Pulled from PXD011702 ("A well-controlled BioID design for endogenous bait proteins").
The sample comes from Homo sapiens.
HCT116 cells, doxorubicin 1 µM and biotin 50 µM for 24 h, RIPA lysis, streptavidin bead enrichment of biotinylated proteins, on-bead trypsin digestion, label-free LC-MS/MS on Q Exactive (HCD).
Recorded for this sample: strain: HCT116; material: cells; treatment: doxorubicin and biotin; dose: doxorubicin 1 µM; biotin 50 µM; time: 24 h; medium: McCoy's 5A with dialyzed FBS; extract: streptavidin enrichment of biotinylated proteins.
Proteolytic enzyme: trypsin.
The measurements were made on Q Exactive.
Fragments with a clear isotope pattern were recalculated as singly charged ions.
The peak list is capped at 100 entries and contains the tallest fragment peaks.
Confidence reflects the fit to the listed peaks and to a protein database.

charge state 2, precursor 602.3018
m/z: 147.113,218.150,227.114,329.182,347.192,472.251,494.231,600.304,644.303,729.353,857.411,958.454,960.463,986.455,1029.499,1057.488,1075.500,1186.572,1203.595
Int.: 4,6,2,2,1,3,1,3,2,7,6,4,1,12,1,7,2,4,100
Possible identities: {"SRVEQEQEAK": "firm, 99%"}
Molecular formula: C48H82N16O20
Theoretical neutral mass: 1202.5891 Da
Precursor mass error: -0.1 ppm
Taxon: Homo sapiens
Neutral mass: 1202.589 Da
Residues whose order the peaks leave open: S1-R2, V3-E4
Peak labels: precursor = 1203.595, b8 = 986.455, b9 = 1057.488, b6 = 729.353, b7 = 857.411, y2 = 218.150, a8 = 958.454, y1 = 147.113, b4 = 472.251, b5 = 600.304, b2-17 = 227.114, y3-18 = 329.182, a9 = 1029.499, y8 = 960.463, y3 = 347.192